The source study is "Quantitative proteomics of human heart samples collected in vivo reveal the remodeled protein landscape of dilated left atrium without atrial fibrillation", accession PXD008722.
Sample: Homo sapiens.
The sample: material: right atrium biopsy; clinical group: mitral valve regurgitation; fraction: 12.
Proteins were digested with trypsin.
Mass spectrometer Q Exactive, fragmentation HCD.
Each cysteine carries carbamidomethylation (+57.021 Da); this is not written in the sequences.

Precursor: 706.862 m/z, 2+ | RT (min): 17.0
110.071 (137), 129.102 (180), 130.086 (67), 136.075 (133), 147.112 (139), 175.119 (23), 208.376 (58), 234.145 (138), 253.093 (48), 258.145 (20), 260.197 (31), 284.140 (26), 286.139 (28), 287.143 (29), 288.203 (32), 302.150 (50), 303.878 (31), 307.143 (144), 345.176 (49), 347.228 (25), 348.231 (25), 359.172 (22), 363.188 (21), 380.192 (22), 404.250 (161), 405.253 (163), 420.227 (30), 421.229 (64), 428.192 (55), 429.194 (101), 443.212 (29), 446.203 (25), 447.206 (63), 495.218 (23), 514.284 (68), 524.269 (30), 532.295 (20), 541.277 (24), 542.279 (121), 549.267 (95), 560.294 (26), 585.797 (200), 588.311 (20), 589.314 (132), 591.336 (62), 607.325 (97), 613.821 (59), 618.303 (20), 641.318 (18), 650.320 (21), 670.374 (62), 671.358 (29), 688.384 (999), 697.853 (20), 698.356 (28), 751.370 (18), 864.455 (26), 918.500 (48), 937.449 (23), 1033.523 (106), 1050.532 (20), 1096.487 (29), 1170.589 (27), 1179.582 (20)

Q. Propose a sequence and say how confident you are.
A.
  LEHDKQIWESK (99%)

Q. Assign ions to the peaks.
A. Imm-H 110.07; y1-H2O 129.10; y1-NH3 130.09; y1 147.11; y2 234.15; y3-H2O 345.18; y3 363.19; b3 380.19; b4 495.22; y4 549.27; y9 2+ 585.80; y10-H2O 2+ 641.32; y10 2+ 650.32; prec-H2O 2+ 697.85; prec-H2O 2+ iso1 698.36; b6 751.37; b7 864.46; y7 918.50; y8 1033.52; b8 1050.53; y9 1170.59; b9 1179.58